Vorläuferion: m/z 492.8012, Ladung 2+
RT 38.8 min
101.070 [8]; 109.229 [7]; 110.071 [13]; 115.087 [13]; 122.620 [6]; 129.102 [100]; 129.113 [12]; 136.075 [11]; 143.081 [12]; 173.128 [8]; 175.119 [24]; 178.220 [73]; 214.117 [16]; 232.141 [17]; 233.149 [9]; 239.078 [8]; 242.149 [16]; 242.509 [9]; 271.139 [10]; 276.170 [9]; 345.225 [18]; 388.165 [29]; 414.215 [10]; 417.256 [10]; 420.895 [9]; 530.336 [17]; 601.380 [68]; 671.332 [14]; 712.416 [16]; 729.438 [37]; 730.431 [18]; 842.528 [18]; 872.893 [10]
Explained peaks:
175.119 → y1 +R
417.256 → y2 +K[GG]
530.336 → y3 +L
601.380 → y4 +A
729.438 → y5 +Q
842.528 → y6 +L
143.081 → b2 +AA
712.416 → y5-NH3
115.087 → a2
101.070 → imm(Q)
129.113 → imm(R)
Best candidate: AALQALK[GG]R
Estimated probability: 99%
Intensity explained: 36%
Bonds covered: 6 of 7
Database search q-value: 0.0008
Residues whose order the peaks leave open: none

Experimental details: Species: Homo sapiens. Conditions of this sample: strain: HEK293T; material: cells; genotype: mysterin wild type overexpression; extract: K-ε-GG ubiquitin remnant peptide enrichment. Digest: trypsin. Instrument and fragmentation method: Orbitrap Fusion Lumos, HCD.